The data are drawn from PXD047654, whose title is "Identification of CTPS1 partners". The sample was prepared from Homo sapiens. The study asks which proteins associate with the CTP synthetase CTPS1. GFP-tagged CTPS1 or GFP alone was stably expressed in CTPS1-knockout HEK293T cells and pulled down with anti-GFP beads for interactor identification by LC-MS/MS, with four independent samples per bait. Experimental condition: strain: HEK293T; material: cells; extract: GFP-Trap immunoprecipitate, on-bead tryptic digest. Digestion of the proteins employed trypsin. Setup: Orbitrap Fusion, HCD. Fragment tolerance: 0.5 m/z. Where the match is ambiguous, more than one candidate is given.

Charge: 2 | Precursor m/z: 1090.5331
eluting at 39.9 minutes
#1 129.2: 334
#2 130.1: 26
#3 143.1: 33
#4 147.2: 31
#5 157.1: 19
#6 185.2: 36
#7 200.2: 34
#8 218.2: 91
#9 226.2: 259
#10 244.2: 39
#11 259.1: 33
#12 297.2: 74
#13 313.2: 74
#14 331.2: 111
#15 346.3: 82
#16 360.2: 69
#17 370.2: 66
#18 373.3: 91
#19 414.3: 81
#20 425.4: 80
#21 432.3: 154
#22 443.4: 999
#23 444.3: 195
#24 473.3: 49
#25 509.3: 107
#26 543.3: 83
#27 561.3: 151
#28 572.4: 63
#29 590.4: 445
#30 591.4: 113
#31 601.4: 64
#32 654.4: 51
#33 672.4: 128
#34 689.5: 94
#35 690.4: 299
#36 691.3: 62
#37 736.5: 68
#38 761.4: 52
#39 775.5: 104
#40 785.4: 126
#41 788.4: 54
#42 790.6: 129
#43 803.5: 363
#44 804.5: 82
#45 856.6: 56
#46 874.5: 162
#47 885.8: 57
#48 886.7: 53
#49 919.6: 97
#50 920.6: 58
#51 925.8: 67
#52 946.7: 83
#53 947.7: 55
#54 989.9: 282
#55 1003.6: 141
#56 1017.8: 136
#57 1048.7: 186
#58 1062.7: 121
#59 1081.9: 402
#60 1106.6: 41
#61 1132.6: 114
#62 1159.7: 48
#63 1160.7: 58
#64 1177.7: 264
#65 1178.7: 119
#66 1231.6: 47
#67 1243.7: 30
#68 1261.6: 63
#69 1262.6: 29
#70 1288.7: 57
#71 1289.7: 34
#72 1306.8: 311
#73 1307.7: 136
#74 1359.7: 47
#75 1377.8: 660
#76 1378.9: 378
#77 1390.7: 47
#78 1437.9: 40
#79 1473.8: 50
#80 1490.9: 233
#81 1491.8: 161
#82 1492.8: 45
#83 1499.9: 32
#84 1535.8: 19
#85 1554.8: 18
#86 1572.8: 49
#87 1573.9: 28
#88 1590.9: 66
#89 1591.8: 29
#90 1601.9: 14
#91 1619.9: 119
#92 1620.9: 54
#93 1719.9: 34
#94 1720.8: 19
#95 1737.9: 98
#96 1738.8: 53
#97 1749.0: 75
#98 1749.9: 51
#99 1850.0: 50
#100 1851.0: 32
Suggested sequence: SDKTEEIAEEEETVFPKAK
Confidence in the match: 99%
Other candidates: nothing close
Modified residues: none
Error: -0.7 ppm
Share of listed intensity explained: 82%
Bonds covered: 16 of 18
Protein's organism: Homo sapiens
Observed mass: 2179.052 Da
Annotation: 129.2 -> y1-18; 147.2 -> y1; 185.2 -> b2-18; 200.2 -> y2-18; 218.2 -> y2; 313.2 -> b3-18; 331.2 -> b3; 346.3 -> y3; 414.3 -> b4-18; 425.4 -> y4-18; 432.3 -> b4; 443.4 -> y4; 444.3 -> y4 iso1; 543.3 -> b5-18; 561.3 -> b5; 572.4 -> y5-18; 590.4 -> y5; 591.4 -> y5 iso1; 672.4 -> b6-18; 689.5 -> y6 or y12^2; 690.4 -> b6; 691.3 -> b6 iso1; 775.5 -> a7; 785.4 -> b7-18; 790.6 -> y7; 803.5 -> b7; 804.5 -> b7 iso1; 856.6 -> b8-18; 874.5 -> b8; 919.6 -> y8; 920.6 -> y8 iso1; 925.8 -> y16^2; 989.9 -> y17^2; 1003.6 -> b9; 1017.8 -> b18^2; 1048.7 -> y9; 1081.9 -> parent-18^2; 1132.6 -> b10; 1159.7 -> y10-18; 1160.7 -> y10-17; 1177.7 -> y10; 1178.7 -> y10 iso1; 1243.7 -> b11-18; 1261.6 -> b11; 1262.6 -> b11 iso1; 1288.7 -> y11-18; 1306.8 -> y11; 1307.7 -> y11 iso1; 1359.7 -> y12-18; 1377.8 -> y12; 1378.9 -> y12 iso1; 1390.7 -> b12; 1490.9 -> y13; 1572.8 -> b14-18; 1590.9 -> b14; 1591.8 -> b14 iso1; 1601.9 -> y14-18; 1619.9 -> y14; 1620.9 -> y14 iso1; 1719.9 -> b15-18; 1737.9 -> b15; 1738.8 -> b15 iso1; 1749.0 -> y15; 1749.9 -> y15 iso1; 1850.0 -> y16; 1851.0 -> y16 iso1